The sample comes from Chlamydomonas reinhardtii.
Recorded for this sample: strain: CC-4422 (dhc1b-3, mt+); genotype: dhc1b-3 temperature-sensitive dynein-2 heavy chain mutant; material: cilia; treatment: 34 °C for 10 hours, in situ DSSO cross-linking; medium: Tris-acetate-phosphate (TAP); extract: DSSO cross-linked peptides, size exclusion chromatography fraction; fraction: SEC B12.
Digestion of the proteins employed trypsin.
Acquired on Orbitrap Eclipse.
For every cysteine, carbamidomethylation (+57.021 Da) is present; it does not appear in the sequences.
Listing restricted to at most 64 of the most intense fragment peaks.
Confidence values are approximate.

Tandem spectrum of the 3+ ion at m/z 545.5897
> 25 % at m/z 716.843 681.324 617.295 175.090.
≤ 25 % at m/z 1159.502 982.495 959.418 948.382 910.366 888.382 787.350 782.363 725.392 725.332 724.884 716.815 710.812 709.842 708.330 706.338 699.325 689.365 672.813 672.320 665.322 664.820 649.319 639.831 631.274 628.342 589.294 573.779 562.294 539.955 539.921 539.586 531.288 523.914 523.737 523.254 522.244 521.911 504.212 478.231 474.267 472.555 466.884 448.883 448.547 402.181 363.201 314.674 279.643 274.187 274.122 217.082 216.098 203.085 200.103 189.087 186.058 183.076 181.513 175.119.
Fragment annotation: y13²⁺ at 716.84; y11²⁺ at 617.30; y12²⁺ at 681.32; a2 at 175.09; b2 at 203.09; y10²⁺ at 573.78; y2 at 274.19; y4 at 474.27; y12-NH3²⁺ at 672.81; y13³⁺ at 478.23; y14²⁺ at 782.36; y13-NH3²⁺ at 708.33; y1 at 175.12; b3 at 274.12; AQ internal at 200.10; ST internal at 189.09; y5 at 589.29; y14³⁺ iso1 at 522.24; y9²⁺ at 523.25; QS internal at 216.10; prec-H2O³⁺ at 539.59; y14³⁺ at 521.91; y12-H2O²⁺ at 672.32; b10²⁺ at 523.74; b4 at 402.18
Peptide: AMAQSTGRNEDAEVR (confidence 99%)
Elemental formula: C63H107N23O26S
Matched intensity: 71%
Bonds covered: 10 of 14
Order not fixed by the main ion series: G7-E10, A12-E13